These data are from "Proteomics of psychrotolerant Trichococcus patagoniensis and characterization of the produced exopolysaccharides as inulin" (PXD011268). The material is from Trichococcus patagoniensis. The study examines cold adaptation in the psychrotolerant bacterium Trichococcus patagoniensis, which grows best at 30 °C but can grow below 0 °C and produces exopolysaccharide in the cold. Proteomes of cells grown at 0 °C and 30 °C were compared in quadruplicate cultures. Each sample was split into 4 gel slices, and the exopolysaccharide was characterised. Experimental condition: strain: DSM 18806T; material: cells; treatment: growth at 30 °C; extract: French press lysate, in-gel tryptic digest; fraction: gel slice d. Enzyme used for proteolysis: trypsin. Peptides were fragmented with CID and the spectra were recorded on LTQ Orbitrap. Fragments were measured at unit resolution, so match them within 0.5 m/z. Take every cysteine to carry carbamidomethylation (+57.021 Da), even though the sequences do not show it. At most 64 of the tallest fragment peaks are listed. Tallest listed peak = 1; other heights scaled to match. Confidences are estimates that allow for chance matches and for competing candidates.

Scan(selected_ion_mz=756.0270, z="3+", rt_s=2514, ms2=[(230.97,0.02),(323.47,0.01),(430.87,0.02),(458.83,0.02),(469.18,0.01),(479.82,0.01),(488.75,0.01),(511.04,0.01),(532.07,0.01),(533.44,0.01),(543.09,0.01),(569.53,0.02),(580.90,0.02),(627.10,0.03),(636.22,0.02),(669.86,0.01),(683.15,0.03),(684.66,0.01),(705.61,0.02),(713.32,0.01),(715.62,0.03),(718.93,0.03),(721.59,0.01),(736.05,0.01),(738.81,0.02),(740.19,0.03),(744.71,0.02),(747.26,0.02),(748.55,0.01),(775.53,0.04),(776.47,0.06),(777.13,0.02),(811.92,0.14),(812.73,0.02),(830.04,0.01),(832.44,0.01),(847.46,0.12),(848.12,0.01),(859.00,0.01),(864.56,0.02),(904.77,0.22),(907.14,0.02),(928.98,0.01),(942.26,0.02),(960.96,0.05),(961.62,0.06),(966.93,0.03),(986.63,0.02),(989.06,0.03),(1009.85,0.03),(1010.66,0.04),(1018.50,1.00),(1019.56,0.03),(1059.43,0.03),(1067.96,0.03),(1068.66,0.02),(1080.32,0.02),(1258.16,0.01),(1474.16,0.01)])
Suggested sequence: MVDLNAADVEAAMRM(ox)VEGTAR (confidence 55%) or MVDLNAADVEAAM(ox)RMVEGTAR (confidence 40%)
Source protein: Large ribosomal subunit protein uL11 (rplK, A0A2T5IJA7) | Protein positions: 113-133 | Protein's organism: Trichococcus patagoniensis
Annotation (best match):
230.97 → b2
718.93 → y13 2+
744.71 → b14 2+
776.47 → y14 2+
811.92 → y15 2+
847.46 → y16 2+
904.77 → y17 2+
1018.50 → y19 2+
1067.96 → y20 2+